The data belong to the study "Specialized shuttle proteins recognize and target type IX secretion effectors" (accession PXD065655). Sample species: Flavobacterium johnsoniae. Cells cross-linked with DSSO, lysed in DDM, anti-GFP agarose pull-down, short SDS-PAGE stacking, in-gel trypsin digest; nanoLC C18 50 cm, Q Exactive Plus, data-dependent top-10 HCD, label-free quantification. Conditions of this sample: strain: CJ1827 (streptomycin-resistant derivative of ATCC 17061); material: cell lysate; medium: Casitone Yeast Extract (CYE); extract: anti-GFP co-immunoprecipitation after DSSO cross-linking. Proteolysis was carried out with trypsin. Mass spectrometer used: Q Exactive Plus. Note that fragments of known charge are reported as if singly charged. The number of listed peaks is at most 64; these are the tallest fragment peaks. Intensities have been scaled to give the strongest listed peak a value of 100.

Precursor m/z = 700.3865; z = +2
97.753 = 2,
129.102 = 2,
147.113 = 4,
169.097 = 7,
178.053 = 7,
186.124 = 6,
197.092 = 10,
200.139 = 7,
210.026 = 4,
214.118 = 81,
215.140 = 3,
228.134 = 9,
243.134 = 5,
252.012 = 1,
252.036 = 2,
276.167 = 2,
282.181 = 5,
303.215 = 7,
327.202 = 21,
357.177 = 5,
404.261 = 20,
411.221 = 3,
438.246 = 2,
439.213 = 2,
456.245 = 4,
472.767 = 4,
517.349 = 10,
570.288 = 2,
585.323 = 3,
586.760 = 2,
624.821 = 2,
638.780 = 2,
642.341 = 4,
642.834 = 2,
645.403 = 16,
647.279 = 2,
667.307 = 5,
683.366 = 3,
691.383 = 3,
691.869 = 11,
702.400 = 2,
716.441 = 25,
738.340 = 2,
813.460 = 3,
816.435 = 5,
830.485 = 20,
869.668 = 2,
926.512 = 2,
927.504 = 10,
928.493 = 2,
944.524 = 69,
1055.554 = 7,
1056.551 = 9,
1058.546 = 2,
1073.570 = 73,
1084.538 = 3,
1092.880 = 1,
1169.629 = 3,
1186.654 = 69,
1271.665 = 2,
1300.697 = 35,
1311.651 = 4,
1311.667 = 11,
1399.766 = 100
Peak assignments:
precursor: 1399.766
b2: 214.118
y9: 1073.570
y10: 1186.654
y8: 944.524
y11: 1300.697
y6: 716.441
b3: 327.202
y7: 830.485
y3: 404.261
y5: 645.403
precursor-NH3++: 691.869
b2-NH3: 197.092
y4: 517.349
y8-NH3: 927.504
y9-NH3: 1056.551
internal NL: 228.134
y9-H2O: 1055.554
internal NL-CO: 200.139
y2: 303.215
a2: 186.124
internal NLE: 357.177
b6-NH3: 667.307
internal LE: 243.134
y11-NH3++: 642.341
b4: 456.245
y8++: 472.767
y1: 147.113
internal IT: 215.140
y10-NH3: 1169.629
y7-NH3: 813.460
precursor-H2O++: 691.383
y1-H2O: 129.102
b7-NH3: 738.340
y8-H2O: 926.512
b5: 570.288
Sequences that fit:
1. VNLENNAQITRK (near certain)
Mods: none | Chemical formula: C58H102N20O20 | Bond coverage: 11 of 11 | From protein: RemA (remA, A5FLS4) | Position in protein: 1421-1432